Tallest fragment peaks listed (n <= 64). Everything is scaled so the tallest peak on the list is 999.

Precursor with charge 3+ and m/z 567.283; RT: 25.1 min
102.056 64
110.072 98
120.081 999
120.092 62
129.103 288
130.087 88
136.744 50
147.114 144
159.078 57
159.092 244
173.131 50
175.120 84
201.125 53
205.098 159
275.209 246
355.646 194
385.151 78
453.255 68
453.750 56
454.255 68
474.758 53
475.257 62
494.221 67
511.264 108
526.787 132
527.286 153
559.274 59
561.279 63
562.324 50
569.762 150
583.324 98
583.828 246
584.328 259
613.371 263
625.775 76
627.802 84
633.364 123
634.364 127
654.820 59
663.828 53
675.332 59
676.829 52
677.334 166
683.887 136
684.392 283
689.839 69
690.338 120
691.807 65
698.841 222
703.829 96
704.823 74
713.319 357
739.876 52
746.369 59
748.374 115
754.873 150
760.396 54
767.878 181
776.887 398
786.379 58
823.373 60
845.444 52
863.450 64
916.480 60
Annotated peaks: imm. F 120.081, y1-H2O 129.103, y1-NH3 130.087, y1 147.114, b2 205.098, y2 275.209, precursor-H2O(3+) 561.279, y5 562.324, y11(2+) 627.802, y13-H2O(2+) 689.839, y13(2+) 698.841, y14(2+) 748.374, y7-H2O 760.396, y15-H2O(2+) 767.878, y15(2+) 776.887, b8 823.373
Best candidate: FGVAAPEIVTDATDKK + a calcium ion in place of two protons (+37.947 Da) (site open) (prob. 90%)

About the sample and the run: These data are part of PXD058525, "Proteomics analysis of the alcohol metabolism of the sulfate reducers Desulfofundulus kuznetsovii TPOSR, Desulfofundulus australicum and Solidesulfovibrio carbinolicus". Sample conditions: material: cells; genotype: wild type; treatment: electron donor: ethanol; dose: 20 mM; medium: sulfate basal medium with cobalt and vitamin B12; time: mid-exponential phase. The digest was prepared with trypsin. The spectra come from Orbitrap Exploris 480, and fragmentation was by HCD.